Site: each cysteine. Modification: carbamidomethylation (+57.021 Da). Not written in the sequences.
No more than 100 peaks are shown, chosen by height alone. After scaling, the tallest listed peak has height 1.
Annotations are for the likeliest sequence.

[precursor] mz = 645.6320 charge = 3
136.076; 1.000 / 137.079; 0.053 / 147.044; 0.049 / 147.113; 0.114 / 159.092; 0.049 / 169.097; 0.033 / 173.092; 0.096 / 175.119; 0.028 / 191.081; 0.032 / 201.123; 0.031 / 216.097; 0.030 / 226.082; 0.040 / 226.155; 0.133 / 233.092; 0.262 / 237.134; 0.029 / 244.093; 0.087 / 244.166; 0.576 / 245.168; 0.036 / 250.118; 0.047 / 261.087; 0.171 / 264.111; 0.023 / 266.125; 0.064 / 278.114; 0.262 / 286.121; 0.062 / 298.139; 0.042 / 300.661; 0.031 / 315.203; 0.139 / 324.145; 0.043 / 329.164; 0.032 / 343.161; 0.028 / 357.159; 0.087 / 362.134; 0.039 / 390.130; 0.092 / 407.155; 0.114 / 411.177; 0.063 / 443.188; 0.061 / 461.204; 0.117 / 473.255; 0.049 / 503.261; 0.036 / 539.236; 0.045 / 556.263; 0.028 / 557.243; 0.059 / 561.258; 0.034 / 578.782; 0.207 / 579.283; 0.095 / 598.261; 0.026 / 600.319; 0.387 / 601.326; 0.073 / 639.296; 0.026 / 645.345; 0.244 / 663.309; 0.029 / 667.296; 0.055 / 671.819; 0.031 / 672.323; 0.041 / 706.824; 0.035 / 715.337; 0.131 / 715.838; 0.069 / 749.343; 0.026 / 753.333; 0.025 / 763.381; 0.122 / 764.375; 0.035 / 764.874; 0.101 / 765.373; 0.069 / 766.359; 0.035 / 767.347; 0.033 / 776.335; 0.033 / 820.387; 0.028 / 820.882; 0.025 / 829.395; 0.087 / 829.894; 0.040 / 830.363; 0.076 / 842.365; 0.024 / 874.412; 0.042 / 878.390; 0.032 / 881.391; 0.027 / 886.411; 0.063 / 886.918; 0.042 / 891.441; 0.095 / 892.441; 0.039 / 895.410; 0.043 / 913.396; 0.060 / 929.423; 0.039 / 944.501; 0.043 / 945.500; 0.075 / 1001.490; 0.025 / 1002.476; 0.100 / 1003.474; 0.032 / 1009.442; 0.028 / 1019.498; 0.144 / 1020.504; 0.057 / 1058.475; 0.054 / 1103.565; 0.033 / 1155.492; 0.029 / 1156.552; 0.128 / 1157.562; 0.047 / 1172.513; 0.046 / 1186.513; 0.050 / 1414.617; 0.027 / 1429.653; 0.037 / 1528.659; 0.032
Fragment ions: none made
Proposed peptides: no peptide assigned
Observed mass: 1933.874 Da

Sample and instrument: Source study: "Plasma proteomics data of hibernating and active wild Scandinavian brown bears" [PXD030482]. Sample origin: Ursus arctos arctos. Experimental condition: material: blood plasma (EDTA); extract: 50K MWCO filter permeate. Protein cleavage by trypsin. Setup: Q Exactive HF, HCD.